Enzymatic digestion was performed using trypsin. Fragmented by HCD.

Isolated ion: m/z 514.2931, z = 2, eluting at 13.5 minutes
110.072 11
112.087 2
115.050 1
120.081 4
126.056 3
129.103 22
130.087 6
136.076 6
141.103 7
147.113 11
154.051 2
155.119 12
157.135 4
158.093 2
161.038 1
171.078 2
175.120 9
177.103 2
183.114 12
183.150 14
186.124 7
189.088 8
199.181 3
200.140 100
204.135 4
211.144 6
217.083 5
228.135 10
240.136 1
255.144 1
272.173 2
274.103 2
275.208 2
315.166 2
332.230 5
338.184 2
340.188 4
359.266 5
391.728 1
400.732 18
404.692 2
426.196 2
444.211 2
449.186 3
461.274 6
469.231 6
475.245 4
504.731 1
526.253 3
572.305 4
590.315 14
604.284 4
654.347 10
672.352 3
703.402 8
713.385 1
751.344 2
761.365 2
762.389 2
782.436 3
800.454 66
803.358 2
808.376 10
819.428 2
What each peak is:
129.10  y1-H2O
130.09  y1-NH3
147.11  y1
183.15  internal IP-CO
186.12  internal GK
200.14  a2
211.14  internal IP
228.14  b2
275.21  y2
315.17  internal EGK
332.23  y3
340.19  internal PIE
391.73  y7-H2O^2+
400.73  y7^2+
444.21  internal EEGK
461.27  y4
469.23  internal PIEE
526.25  internal PIEEG
572.31  y5-H2O
590.32  y5
654.35  internal PIEEGK
703.40  y6
782.44  y7-H2O
800.45  y7
Top candidate: NIPIEEGKK, likely; alternatively NIPLEEGKK, long shot
These differ only by I and L, which have the same mass.
Precursor neutral mass: 1026.572 Da